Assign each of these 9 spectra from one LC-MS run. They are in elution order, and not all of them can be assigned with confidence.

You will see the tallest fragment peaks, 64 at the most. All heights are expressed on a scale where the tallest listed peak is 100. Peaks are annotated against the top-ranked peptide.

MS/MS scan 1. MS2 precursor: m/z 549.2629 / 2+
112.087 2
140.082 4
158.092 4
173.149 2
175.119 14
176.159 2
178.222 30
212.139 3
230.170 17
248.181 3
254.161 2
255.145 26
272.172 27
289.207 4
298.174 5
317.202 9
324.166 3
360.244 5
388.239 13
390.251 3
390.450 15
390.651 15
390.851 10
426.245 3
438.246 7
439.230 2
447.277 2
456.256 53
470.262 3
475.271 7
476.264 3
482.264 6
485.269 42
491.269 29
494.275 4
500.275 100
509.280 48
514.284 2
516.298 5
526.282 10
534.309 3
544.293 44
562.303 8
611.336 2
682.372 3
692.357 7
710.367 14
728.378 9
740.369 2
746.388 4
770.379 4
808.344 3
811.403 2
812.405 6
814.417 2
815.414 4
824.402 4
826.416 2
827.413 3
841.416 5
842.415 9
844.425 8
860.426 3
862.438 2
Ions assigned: 175.12 [y1], 272.17 [y2], 456.26 [y4], 317.20 [b1], 388.24 [b2], 475.27 [b3], 158.09 [y1-NH3], 254.16 [y2-H2O], 255.15 [y2-NH3], 438.25 [y4-H2O], 439.23 [y4-NH3], 544.29 [b4-H3PO4], 728.38 [b6-H3PO4], 808.34 [b6-H2O], 289.21 [a1], 360.24 [a2], 447.28 [a3], 500.28 [precursor-H3PO4++], 112.09 [immonium R-NH3], 230.17 [cleaved tag]
Peptide: (tmt)-SASS(ph)PSPR, 0.98
Precursor mass error: -0.4 ppm
Bonds covered: 6 of 7

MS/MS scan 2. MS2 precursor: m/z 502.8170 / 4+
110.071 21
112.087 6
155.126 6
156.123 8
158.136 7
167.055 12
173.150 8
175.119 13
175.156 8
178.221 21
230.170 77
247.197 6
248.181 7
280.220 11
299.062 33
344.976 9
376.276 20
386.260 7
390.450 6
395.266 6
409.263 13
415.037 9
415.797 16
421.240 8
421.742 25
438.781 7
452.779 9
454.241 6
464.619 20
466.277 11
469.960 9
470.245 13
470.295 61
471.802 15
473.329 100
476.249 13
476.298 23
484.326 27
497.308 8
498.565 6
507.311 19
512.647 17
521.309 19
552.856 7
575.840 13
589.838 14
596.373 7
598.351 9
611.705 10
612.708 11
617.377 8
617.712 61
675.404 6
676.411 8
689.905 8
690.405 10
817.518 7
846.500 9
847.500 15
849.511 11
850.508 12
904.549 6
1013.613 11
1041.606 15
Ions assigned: 376.28 [y1], 473.33 [y2], 415.80 [y3++], 484.33 [y4++], 552.86 [y5++], 596.37 [y6++], 817.52 [b3], 409.26 [b3++], 904.55 [b4], 452.78 [b4++], 1041.61 [b5], 521.31 [b5++], 589.84 [b6++], 512.65 [b7+++], 1013.61 [a5], 498.57 [precursor-NH3++++], 110.07 [immonium H], 230.17 [cleaved tag]
Peptide: (tmt)-K(tmt)TESHHK(tmt)PK(tmt), 0.99
Precursor mass error: -0.6 ppm
Bonds covered: 6 of 8

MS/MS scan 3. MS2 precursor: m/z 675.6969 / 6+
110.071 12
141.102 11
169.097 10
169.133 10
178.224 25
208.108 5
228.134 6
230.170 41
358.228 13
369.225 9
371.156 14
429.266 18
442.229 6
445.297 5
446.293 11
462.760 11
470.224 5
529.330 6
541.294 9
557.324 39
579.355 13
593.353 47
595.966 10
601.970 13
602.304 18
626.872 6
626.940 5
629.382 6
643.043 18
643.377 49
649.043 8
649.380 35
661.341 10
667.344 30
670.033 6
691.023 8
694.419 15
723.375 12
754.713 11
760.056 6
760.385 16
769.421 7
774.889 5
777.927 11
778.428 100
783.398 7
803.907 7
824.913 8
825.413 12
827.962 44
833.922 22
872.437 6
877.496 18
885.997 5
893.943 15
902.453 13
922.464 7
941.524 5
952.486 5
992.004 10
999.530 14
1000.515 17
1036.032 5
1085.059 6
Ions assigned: 369.23 [y3], 462.76 [y7++], 783.40 [y13++], 833.92 [y14++], 902.45 [y15++], 601.97 [y15+++], 1000.52 [y17++], 667.34 [y17+++], 1036.03 [y18++], 691.02 [y18+++], 723.38 [y19+++], 358.23 [b1], 429.27 [b2], 557.32 [b3], 593.35 [b7++], 778.43 [b11++], 827.96 [b12++], 877.50 [b13++], 941.52 [b14++], 774.89 [y13-NH3++], 824.91 [y14-H2O++], 825.41 [y14-NH3++], 893.94 [y15-NH3++], 992.00 [y17-NH3++], 769.42 [b11-H2O++], 529.33 [a3], 141.10 [int(PA-CO)], 169.10 [int(PA)], 228.13 [int(VQ)], 371.16 [int(PASD)], 442.23 [int(DVVQ)], 445.30 [int(SK(tmt))], 470.22 [int(PASDV)], 629.38 [int(PSSK(tmt))], 110.07 [immonium H], 230.17 [cleaved tag], 602.30 [y15+++ M+1]
Peptide: (tmt)-QAQPSSK(tmt)PASDVVQPAPVHTQGQVNDENRRPPR, 0.90
Precursor mass error: +0.5 ppm
Bonds covered: 15 of 32

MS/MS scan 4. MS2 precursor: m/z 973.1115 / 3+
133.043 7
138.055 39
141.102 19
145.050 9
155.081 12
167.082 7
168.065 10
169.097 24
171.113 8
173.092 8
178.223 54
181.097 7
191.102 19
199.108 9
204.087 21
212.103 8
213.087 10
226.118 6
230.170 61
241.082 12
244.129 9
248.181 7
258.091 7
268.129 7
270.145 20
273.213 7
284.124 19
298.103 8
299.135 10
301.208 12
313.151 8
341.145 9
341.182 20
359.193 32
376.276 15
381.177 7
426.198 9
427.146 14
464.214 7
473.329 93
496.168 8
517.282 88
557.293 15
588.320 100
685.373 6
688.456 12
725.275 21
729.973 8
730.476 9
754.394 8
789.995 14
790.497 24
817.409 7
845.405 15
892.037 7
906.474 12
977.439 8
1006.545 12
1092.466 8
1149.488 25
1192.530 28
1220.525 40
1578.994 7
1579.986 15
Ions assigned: 191.10 [y2], 359.19 [y4], 557.29 [y6], 301.21 [b1], 517.28 [b3], 588.32 [b4], 685.37 [b5], 845.41 [b6], 1092.47 [b8], 1149.49 [b9], 1220.53 [b10], 173.09 [y2-H2O], 244.13 [y3-H2O], 341.18 [y4-H2O], 273.21 [a1], 817.41 [a6], 1192.53 [a10], 212.10 [int(GPG)], 226.12 [int(GAP)], 270.15 [int(TPA)], 284.12 [int(DAP)], 313.15 [int(SGAP)], 341.15 [int(GPGE)], 381.18 [int(PGEP)], 133.04 [immonium C(cam)], 230.17 [cleaved tag]
Peptide: (tmt)-ATDAPC(cam)C(cam)SGAPSTGTAGQTGPGEPTPATA, 0.90
Precursor mass error: +2.0 ppm
Bonds covered: 11 of 28

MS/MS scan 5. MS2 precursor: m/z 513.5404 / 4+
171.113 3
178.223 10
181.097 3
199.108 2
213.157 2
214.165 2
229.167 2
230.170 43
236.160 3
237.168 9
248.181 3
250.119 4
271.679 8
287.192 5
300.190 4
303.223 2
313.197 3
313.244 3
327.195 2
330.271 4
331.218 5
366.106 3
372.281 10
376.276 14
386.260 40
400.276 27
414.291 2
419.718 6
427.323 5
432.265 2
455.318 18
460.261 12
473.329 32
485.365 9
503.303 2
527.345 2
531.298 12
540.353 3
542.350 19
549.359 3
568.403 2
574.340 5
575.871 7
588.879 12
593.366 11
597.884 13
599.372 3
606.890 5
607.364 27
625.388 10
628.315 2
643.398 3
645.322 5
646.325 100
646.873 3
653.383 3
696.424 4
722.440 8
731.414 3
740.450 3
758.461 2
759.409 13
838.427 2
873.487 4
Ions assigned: 376.28 [y1], 473.33 [y2], 237.17 [y2++], 838.43 [y5], 419.72 [y5++], 646.87 [y7++], 331.22 [b1], 460.26 [b2], 531.30 [b3], 646.33 [b4], 759.41 [b5], 607.36 [b7++], 455.32 [y2-H2O], 542.35 [y3-H3PO4], 271.68 [y3-H3PO4++], 643.40 [y4-H3PO4], 740.45 [y5-H3PO4], 549.36 [y6-H3PO4++], 597.88 [y7-H3PO4++], 628.32 [b4-H2O], 303.22 [a1], 432.27 [a2], 503.30 [a3], 731.41 [a5], 171.11 [int(PT-CO)], 181.10 [int(PT-H2O)], 199.11 [int(PT)], 366.11 [int(PTS(ph))], 568.40 [int(LPK(tmt))], 230.17 [cleaved tag]
Peptide: (tmt)-TEADLPK(tmt)PTS(ph)PK(tmt), 0.99
Precursor mass error: +0.2 ppm
Bonds covered: 8 of 11

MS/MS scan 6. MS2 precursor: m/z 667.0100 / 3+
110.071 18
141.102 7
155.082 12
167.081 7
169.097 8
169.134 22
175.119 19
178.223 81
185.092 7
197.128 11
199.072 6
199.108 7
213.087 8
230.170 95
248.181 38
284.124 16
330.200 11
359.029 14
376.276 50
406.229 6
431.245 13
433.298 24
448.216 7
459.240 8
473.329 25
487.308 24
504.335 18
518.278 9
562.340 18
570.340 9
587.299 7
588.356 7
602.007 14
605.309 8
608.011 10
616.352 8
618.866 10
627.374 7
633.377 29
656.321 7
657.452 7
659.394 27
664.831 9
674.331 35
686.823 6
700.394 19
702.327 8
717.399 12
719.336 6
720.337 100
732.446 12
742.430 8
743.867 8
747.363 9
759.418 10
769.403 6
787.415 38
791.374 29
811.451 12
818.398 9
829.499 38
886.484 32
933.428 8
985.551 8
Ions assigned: 376.28 [y1], 433.30 [y2], 562.34 [y3], 659.39 [y4], 330.20 [y4++], 459.24 [b2], 674.33 [b4], 787.42 [b5], 886.48 [b6], 985.55 [b7], 742.43 [y5-H3PO4], 656.32 [b4-H2O], 769.40 [b5-H2O], 431.25 [a2], 759.42 [a5], 284.12 [int(PEG)], 230.17 [cleaved tag]
Peptide: (tmt)-NDNTLVVSST(ph)PEGK(tmt), 0.60 / (tmt)-NDNTLVVS(ph)STPEGK(tmt), 0.20 / (tmt)-NDNTLVVSS(ph)TPEGK(tmt), 0.15

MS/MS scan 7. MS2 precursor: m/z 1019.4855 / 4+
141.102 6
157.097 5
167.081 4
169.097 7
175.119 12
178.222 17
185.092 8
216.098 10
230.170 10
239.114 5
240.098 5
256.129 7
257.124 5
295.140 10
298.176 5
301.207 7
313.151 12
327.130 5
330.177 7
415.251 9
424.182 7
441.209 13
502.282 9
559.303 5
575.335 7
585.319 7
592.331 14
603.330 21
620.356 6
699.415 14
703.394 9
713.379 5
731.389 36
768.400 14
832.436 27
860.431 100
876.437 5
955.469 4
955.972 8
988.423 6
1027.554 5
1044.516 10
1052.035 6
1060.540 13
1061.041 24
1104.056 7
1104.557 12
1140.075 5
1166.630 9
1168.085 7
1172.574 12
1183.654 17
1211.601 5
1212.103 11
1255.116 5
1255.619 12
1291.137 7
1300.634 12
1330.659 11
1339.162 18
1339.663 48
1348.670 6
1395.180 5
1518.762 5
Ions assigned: 175.12 [y1], 699.42 [y7], 1183.65 [y12], 592.33 [y12++], 301.21 [b1], 415.25 [b2], 502.28 [b3], 603.33 [b4], 731.39 [b5], 860.43 [b6], 1044.52 [b8], 1172.57 [b9], 1300.63 [b10], 1166.63 [y12-NH3], 768.40 [y16-H3PO4++], 876.44 [y18-H3PO4++], 955.47 [y20-H3PO4++], 1060.54 [y22-H3PO4++], 1104.06 [y23-H3PO4++], 1168.09 [y25-H3PO4++], 1211.60 [y26-H3PO4++], 1255.12 [y27-H3PO4++], 1339.16 [y29-H3PO4++], 585.32 [b4-H2O], 713.38 [b5-H2O], 575.34 [a4], 703.39 [a5], 832.44 [a6], 141.10 [int(PA-CO)], 157.10 [int(PS-CO)], 167.08 [int(PS-H2O)], 169.10 [int(PA)], 185.09 [int(PS)], 216.10 [int(SQ)], 256.13 [int(PAS)], 257.12 [int(QQ)], 295.14 [int(PSQ-H2O)], 298.18 [int(SPL)], 313.15 [int(PSQ)], 441.21 [int(PSQQ)], 230.17 [cleaved tag], 955.97 [y20-H3PO4++ M+1], 1061.04 [y22-H3PO4++ M+1], 1104.56 [y23-H3PO4++ M+1], 1212.10 [y26-H3PO4++ M+1], 1255.62 [y27-H3PO4++ M+1], 1339.66 [y29-H3PO4++ M+1]
Peptide: (tmt)-ANSTQEPSQQPASSGASPLSASEGPES(ph)PGSSRPSVAGLR, 0.98
Precursor mass error: -0.0 ppm
Bonds covered: 12 of 38

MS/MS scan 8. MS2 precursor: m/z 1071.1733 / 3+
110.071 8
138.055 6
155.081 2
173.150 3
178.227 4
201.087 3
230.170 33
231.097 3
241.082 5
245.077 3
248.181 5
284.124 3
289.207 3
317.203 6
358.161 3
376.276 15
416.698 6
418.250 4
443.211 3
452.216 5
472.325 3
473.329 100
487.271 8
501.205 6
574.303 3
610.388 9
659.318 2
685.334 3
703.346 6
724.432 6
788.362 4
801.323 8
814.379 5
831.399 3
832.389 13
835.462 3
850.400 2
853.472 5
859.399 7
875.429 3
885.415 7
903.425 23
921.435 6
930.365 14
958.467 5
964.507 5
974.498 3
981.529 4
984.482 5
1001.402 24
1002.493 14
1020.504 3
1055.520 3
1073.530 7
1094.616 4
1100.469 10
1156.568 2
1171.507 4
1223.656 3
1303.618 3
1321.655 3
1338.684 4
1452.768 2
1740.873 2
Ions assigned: 376.28 [y1], 473.33 [y2], 610.39 [y3], 724.43 [y4], 853.47 [y5], 981.53 [y6], 1094.62 [y7], 1223.66 [y8], 1338.68 [y9], 317.20 [b1], 418.25 [b2], 801.32 [b5], 930.37 [b6], 1001.40 [b7], 1100.47 [b8], 1171.51 [b9], 835.46 [y5-H2O], 964.51 [y6-NH3], 1321.66 [y9-NH3], 487.27 [b3-H3PO4], 574.30 [b4-H3PO4], 703.35 [b5-H3PO4], 832.39 [b6-H3PO4], 903.43 [b7-H3PO4], 1002.49 [b8-H3PO4], 1073.53 [b9-H3PO4], 1303.62 [b11-H3PO4], 289.21 [a1], 201.09 [int(EA)], 231.10 [int(TE)], 245.08 [int(DE)], 358.16 [int(LDE)], 110.07 [immonium H], 230.17 [cleaved tag]
Peptide: (tmt)-STS(ph)SEEAVATEAGGSSLDELQENHPK(tmt), 0.80 / (tmt)-STSS(ph)EEAVATEAGGSSLDELQENHPK(tmt), 0.20

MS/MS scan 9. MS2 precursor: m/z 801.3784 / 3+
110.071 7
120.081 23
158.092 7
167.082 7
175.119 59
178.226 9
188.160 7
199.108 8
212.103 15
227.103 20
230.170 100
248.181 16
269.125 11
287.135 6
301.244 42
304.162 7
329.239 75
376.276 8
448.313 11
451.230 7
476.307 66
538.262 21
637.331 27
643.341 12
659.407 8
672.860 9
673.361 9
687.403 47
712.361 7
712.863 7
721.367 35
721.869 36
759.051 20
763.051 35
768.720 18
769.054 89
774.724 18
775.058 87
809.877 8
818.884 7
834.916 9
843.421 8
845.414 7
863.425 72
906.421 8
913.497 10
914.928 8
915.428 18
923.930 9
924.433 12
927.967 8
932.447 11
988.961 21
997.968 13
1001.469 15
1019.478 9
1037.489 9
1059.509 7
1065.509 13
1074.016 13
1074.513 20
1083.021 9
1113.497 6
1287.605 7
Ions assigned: 175.12 [y1], 304.16 [y2], 451.23 [y3], 538.26 [y4], 637.33 [y5], 863.43 [y7], 329.24 [b1], 476.31 [b2], 687.40 [b4], 913.50 [b6], 643.34 [b9++], 818.88 [b12++], 158.09 [y1-NH3], 287.14 [y2-NH3], 845.41 [y7-H2O], 932.45 [y8-H3PO4], 1019.48 [y9-H3PO4], 914.93 [y16-H3PO4++], 721.37 [b11-H3PO4++], 809.88 [b12-H2O++], 923.93 [b14-H2O++], 924.43 [b14-NH3++], 301.24 [a1], 448.31 [a2], 659.41 [a4], 768.72 [precursor-H3PO4+++], 199.11 [int(PE-CO)], 212.10 [int(PN)], 227.10 [int(PE)], 120.08 [immonium F], 230.17 [cleaved tag], 721.87 [b11-H3PO4++ M+1]
Peptide: (tmt)-VFPNPESERSS(ph)PEVSFER, 0.95
Precursor mass error: -0.8 ppm
Bonds covered: 12 of 17

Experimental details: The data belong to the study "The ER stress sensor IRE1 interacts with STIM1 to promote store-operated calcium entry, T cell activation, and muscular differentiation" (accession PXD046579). The sample was obtained from Mus musculus. The peptides result from digestion with trypsin. Instrument and fragmentation method: Orbitrap Fusion Lumos, HCD.